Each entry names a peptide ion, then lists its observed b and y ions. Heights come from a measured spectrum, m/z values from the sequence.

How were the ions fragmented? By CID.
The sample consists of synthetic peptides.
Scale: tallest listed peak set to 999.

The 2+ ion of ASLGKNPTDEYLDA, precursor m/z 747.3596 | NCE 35
318.1660	70	y3
329.1819	20	b4
442.7273	40	b9²⁺
457.2769	150	b5
481.2293	120	y4
507.2485	70	b10²⁺
571.3198	400	b6
588.7802	370	b11²⁺
610.2719	100	y5
611.7830	50	y11²⁺
645.3223	739	b12²⁺
668.3726	230	b7
702.8357	999	b13²⁺
711.8410	90	y13²⁺
725.2988	120	y6
769.4203	130	b8
826.3465	20	y7
884.4472	250	b9
923.3993	320	y8
1013.4898	420	b10
1037.4421	130	y9
1165.5371	30	y10
1176.5531	440	b11
1222.5586	100	y11
1289.6372	160	b12

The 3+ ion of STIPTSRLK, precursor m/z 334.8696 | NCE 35
147.1128	132	y1
189.0870	151	b2
260.1969	113	y2
302.1711	999	b3
351.2189	584	y6²⁺
407.7609	829	y7²⁺
428.7480	19	b8²⁺
458.2847	113	y8²⁺

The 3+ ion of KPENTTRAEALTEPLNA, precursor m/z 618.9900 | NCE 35
204.0979	20	y2
414.2347	150	y4
449.7407	10	b8²⁺
543.2773	30	y5
549.7805	50	b10²⁺
592.8171	20	y11²⁺
606.3226	90	b11²⁺
644.3250	30	y6
656.8464	60	b12²⁺
721.3677	999	b13²⁺
769.8941	20	b14²⁺
826.4361	519	b15²⁺
827.4370	100	b7
828.4462	20	y8
883.4576	80	b16²⁺

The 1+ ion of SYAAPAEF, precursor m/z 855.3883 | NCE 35
295.1288	20	y2
393.1768	10	b4
463.2187	999	y4
490.2296	10	b5
534.2559	220	y5
561.2667	60	b6
605.2930	100	y6
690.3093	490	b7

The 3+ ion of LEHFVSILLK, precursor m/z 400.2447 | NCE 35
130.6021	27	y2²⁺
147.1128	80	y1
187.1441	40	y3²⁺
243.1339	67	b2
260.1969	160	y2
287.2021	120	y5²⁺
313.6685	240	b5²⁺
336.7364	13	y6²⁺
357.1845	146	b6²⁺
373.2809	799	y3
380.1928	133	b3
410.2706	27	y7²⁺
413.7265	40	b7²⁺
470.2686	186	b8²⁺
478.8000	213	y8²⁺
486.3650	320	y4
526.8106	13	b9²⁺
527.2612	133	b4
543.3213	519	y9²⁺
573.3970	999	y5
626.3297	186	b5
672.4655	27	y6
713.3617	146	b6
819.5339	27	y7
826.4457	67	b7
939.5298	13	b8

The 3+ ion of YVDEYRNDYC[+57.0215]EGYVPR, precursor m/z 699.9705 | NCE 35
263.1390	50	b2
272.1717	50	y2
371.2401	60	y3
378.1660	20	b3
440.7027	60	y7²⁺
507.2086	20	b4
522.2344	30	y8²⁺
528.2251	20	b8²⁺
534.3035	80	y4
591.3250	240	y5
609.7567	60	b9²⁺
670.2719	10	b5
689.7720	40	b10²⁺
714.8199	60	y11²⁺
720.3675	160	y6
754.2933	120	b11²⁺
782.8041	80	b12²⁺
796.3516	120	y12²⁺
826.3730	10	b6
860.8729	70	y13²⁺
864.3358	80	b13²⁺
880.3982	110	y7
913.8699	60	b14²⁺
918.3863	999	y14²⁺
967.9205	50	y15²⁺
1043.4615	20	y8
1055.4429	30	b8
1218.5062	50	b9

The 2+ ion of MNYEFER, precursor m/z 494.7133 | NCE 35
175.1190	30	y1
246.0907	330	b2
304.1616	70	y2
372.1716	70	y5²⁺
409.1540	160	b3
429.1931	50	y6²⁺
451.2299	350	y3
538.1966	70	b4
580.2725	280	y4
685.2650	20	b5
743.3359	999	y5
814.3076	20	b6
857.3788	300	y6